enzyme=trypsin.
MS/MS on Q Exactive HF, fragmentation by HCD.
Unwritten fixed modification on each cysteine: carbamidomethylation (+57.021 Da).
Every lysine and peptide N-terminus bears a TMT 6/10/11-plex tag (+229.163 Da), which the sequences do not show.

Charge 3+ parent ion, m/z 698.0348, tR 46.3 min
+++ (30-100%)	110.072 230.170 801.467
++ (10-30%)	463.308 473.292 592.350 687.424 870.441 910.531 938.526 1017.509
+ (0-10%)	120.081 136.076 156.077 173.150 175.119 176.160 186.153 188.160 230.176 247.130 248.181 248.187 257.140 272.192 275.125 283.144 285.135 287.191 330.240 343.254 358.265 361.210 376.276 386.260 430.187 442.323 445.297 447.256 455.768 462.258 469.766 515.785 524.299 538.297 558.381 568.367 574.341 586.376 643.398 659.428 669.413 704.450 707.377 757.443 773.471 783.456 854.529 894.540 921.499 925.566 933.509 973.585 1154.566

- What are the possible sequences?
  GVSLTNHHFYDESK - 99%

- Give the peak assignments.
  y1 +K = 376.276, y2 +S = 463.308, y3 +E = 592.350, y4 +D = 707.377, y5 +Y = 870.441, y6 +F = 1017.509, y7 +H = 1154.566, b1 +G = 287.191, b2 +V = 386.260, b3 +S = 473.292, b4 +L = 586.376, b5 +T = 687.424, b6 +N = 801.467, b7 +H = 938.526, b7++ = 469.766, b8++ +H = 538.297, y3-H2O = 574.341, b4-H2O = 568.367, b5-H2O = 669.413, b6-H2O = 783.456, b7-NH3 = 921.499, a2 = 358.265, a3 = 445.297, a4 = 558.381, a5 = 659.428, a6 = 773.471, a7 = 910.531, int HH-CO = 247.130, int HF-CO = 257.140, int HH = 275.125, int HF = 285.135, H immonium = 110.072, F immonium = 120.081, Y immonium = 136.076, intact tag = 230.170

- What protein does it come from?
  Glucosidase 2 subunit beta (PRKCSH, P14314), residues 22 to 35.

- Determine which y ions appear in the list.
  y1, y2, y3, y4, y5, y6 and y7.